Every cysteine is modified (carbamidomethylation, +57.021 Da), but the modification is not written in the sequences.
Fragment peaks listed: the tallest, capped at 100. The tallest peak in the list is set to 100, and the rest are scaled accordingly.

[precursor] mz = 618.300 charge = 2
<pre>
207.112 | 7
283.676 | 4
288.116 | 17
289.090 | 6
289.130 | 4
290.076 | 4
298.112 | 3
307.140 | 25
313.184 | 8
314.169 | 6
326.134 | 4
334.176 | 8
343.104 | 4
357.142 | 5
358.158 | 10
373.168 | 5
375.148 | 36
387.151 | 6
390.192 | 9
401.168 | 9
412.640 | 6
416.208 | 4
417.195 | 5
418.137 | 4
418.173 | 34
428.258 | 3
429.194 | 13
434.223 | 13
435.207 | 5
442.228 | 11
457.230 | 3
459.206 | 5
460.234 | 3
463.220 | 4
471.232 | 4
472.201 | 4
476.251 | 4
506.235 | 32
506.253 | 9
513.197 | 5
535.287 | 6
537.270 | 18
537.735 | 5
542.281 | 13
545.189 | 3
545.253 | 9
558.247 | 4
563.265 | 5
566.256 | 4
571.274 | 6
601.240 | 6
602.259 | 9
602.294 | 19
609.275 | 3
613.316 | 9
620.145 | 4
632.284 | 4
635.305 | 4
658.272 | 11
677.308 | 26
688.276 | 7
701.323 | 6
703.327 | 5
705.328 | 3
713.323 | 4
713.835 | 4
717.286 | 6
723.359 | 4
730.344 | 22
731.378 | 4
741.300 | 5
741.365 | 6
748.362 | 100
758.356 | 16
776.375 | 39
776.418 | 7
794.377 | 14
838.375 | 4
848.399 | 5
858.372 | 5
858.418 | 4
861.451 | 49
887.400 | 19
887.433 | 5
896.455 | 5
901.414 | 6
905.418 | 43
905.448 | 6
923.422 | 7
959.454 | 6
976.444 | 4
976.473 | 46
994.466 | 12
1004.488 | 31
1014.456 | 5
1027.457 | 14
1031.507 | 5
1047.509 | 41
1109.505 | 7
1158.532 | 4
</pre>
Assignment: STADIELAQCK [confident, 99%]
Elemental formula: C50H86N14O20S
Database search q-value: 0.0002
Source protein: Fetuin-B-like (LOC113039726, A0A6P6J0J8)
Protein positions: 208-218
Fragment assignments:
| m/z | ion |
|---|---|
| 307.140 | y2 |
| 435.207 | y3 |
| 506.235 | y4 |
| 748.362 | y6 |
| 861.451 | y7 |
| 976.473 | y8 |
| 1047.509 | y9 |
| 375.148 | b4 |
| 289.130 | y2-H2O |
| 418.173 | y3-NH3 |
| 602.294 | y5-NH3 |
| 730.344 | y6-H2O |
| 959.454 | y8-NH3 |
| 357.142 | b4-H2O |
| 288.116 | int(TAD) |
| 313.184 | int(LAQ) |
| 314.169 | int(ELA) |
| 358.158 | int(DIE) |
| 429.194 | int(ADIE) |
| 442.228 | int(ELAQ) |

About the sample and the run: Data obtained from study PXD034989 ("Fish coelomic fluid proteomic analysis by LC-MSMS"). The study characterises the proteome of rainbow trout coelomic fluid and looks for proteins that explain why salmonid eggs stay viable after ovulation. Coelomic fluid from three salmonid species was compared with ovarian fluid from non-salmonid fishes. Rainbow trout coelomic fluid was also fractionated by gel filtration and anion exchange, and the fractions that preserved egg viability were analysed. The proteins underwent trypsin digestion. Instrument = timsTOF Pro.